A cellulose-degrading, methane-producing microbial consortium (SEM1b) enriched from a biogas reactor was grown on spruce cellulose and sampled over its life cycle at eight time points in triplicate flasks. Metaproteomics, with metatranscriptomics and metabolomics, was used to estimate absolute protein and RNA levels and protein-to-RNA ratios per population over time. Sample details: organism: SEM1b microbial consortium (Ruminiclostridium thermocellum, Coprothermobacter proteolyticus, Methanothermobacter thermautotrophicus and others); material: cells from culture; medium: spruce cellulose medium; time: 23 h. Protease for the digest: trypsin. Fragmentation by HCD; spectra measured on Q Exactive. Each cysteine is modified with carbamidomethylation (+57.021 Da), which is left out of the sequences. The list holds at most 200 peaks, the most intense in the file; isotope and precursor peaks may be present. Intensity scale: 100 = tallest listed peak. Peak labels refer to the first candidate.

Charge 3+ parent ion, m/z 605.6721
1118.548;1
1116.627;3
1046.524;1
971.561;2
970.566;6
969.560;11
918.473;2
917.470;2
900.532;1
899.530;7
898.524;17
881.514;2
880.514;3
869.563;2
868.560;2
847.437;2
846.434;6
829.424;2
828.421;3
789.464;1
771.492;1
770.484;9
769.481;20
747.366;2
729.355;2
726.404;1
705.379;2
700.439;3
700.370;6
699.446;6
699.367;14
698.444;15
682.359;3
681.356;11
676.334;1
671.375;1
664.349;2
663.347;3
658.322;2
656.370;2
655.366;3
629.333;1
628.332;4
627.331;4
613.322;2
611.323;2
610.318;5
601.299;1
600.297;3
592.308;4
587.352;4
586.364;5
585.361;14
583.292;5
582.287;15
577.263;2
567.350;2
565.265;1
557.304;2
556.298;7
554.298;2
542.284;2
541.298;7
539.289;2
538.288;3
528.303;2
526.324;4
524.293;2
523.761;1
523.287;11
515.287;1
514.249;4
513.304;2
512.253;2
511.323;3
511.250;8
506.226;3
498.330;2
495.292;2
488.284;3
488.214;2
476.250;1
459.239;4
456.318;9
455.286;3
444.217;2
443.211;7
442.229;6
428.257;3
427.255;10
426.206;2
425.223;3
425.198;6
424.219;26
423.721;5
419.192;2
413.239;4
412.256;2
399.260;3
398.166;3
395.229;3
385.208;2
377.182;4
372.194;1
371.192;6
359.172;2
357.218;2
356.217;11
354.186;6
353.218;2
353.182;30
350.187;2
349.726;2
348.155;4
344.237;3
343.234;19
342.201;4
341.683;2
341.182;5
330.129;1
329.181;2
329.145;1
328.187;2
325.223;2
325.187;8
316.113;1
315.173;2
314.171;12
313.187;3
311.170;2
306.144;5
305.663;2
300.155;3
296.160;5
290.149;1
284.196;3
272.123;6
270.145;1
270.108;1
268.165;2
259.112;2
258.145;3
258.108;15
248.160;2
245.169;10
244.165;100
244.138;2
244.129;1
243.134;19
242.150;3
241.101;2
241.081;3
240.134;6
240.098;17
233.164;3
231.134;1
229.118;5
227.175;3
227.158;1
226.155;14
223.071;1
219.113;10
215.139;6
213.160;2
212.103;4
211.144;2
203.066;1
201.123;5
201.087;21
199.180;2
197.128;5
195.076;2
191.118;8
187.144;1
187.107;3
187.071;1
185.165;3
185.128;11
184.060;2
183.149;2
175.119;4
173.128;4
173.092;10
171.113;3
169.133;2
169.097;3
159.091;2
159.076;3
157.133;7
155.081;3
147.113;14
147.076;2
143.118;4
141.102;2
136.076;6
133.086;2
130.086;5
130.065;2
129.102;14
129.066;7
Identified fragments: 129.102 -> y1-H2O, 130.086 -> y1-NH3, 143.118 -> int. AV-CO, 147.113 -> y1, 157.133 -> int. LA-CO, 159.076 -> int. SA, 169.097 -> int. VS-H2O, 169.133 -> int. VP-CO, 171.113 -> int. AV, 173.092 -> int. AE-CO, 185.128 -> int. LA, 185.165 -> int. IV-CO, 187.107 -> int. VS, 191.118 -> int. AF-CO, 197.128 -> int. VP, 201.087 -> int. AE, 213.160 -> int. IV, 215.139 -> int. LE-CO, 219.113 -> int. AF, 226.155 -> y2-H2O, 227.158 -> y2-H2O 13C, 240.098 -> b2-H2O, 240.134 -> int. AVS-H2O, 241.081 -> b2-NH3, 241.101 -> b2-H2O 13C, 242.150 -> int. QL, 243.134 -> int. LE, 244.138 -> int. LE 13C, 244.165 -> y2, 245.169 -> y2 13C, 258.108 -> b2, 258.145 -> int. AVS, 259.112 -> b2 13C, 272.123 -> int. AEA, 284.196 -> int. LAV, 290.149 -> int. AFA, 296.160 -> int. EAL-H2O, 306.144 -> int. SAF, 313.187 -> int. QLA, 314.171 -> int. EAL, 315.173 -> int. EAL 13C, 325.223 -> y3-H2O, 329.181 -> int. AVSA, 342.201 -> int. EIV, 343.234 -> y3, 344.237 -> y3 13C, 348.155 -> int. FAE, 349.726 -> y6²⁺, 353.182 -> b3-H2O, 354.186 -> b3-H2O 13C, 356.217 -> int. LEI, 357.218 -> int. LEI 13C, 371.192 -> b3, 372.194 -> b3 13C, 377.182 -> int. SAFA, 385.208 -> int. AEAL, 412.256 -> int. QLAV, 419.192 -> int. AFAE, 424.219 -> b4-H2O, 425.198 -> b4-NH3, 425.223 -> b4-H2O 13C, 426.206 -> b4-NH3 13C, 427.255 -> int. ALEI, 428.257 -> int. ALEI 13C, 442.229 -> b4, 443.211 -> int. EALE, 444.217 -> int. EALE 13C, 455.286 -> int. LEIV, 456.318 -> y4, 513.304 -> a5, 523.287 -> b5-H2O, 524.293 -> b5-H2O 13C, 541.298 -> b5, 567.350 -> y5-H2O, 585.361 -> y5, 586.364 -> y5 13C, 610.318 -> b6-H2O, 611.323 -> b6-H2O 13C, 671.375 -> a7, 681.356 -> b7-H2O, 682.359 -> b7-H2O 13C, 698.444 -> y6, 699.367 -> b7, 699.446 -> y6 13C, 700.370 -> b7 13C, 769.481 -> y7, 770.484 -> y7 13C, 771.492 -> y7 13C2, 828.421 -> b8-H2O, 829.424 -> b8-H2O 13C, 846.434 -> b8, 847.437 -> b8 13C, 880.514 -> y8-H2O, 881.514 -> y8-H2O 13C, 898.524 -> y8, 899.530 -> y8 13C, 900.532 -> y8 13C2, 917.470 -> b9, 918.473 -> b9 13C, 969.560 -> y9, 970.566 -> y9 13C, 971.561 -> y9 13C2, 1116.627 -> y10
Ranked matches:
1) EQLAVSAFAEALEIVPK | 99%
Formula: C83H135N19O26
Bond coverage: 14 of 16
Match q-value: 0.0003
Source protein: Thermosome subunit beta (thsB, O26885)
Protein positions: 426-442
Protein's organism: Methanothermobacter thermautotrophicus
Observed mass: 1813.994 Da
Order taken from the database: E1-Q2, S6-A7